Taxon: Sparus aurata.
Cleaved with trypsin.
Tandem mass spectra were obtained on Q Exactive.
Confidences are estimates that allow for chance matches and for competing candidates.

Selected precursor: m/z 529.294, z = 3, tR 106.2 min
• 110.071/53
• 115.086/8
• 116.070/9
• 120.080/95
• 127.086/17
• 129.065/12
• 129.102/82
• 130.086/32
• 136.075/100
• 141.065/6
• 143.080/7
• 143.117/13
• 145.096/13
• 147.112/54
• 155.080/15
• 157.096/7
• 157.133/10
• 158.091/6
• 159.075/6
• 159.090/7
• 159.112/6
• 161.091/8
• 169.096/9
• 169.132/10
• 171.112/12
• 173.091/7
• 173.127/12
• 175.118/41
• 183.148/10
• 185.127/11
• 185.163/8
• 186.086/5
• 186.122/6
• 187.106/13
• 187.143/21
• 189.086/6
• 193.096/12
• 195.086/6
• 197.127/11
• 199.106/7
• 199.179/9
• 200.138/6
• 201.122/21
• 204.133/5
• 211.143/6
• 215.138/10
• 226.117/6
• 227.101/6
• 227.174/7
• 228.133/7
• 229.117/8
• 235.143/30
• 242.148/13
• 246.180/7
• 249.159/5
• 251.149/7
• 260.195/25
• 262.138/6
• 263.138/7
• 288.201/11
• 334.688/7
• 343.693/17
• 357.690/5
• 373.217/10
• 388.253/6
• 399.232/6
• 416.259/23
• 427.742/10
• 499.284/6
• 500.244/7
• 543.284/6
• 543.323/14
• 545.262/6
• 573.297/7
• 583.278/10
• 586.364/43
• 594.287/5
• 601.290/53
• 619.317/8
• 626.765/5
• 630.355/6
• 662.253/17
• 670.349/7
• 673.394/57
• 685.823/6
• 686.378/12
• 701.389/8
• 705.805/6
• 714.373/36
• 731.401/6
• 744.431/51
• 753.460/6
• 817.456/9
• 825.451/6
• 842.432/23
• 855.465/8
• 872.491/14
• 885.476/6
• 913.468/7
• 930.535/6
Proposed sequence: DLRDTLQASGLQLR 99%
Modified residues: none; Intensity explained: 30%; Backbone bonds with an ion: 10 of 13; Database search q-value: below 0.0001; Protein: Poly [ADP-ribose] polymerase (parp4, A0A671Z2W0); Protein's organism: Sparus aurata; Order not shown by the fragments: D1-L2, R3-D4, G10-L11
Fragment assignments: y1 at 175.118, y2 at 288.201, y3 at 416.259, y5 at 586.364, y6 at 673.394, y7 at 744.431, y8 at 872.491, b2 at 229.117, b4 at 500.244, b5 at 601.290, b6 at 714.373, b6++ at 357.690, b7 at 842.432, b8 at 913.468, y1-NH3 at 158.091, y3-NH3 at 399.232, y8-NH3 at 855.465, y8-H2O++ at 427.742, b5-H2O at 583.278, a2 at 201.122, a5 at 573.297, a6 at 686.378, a8 at 885.476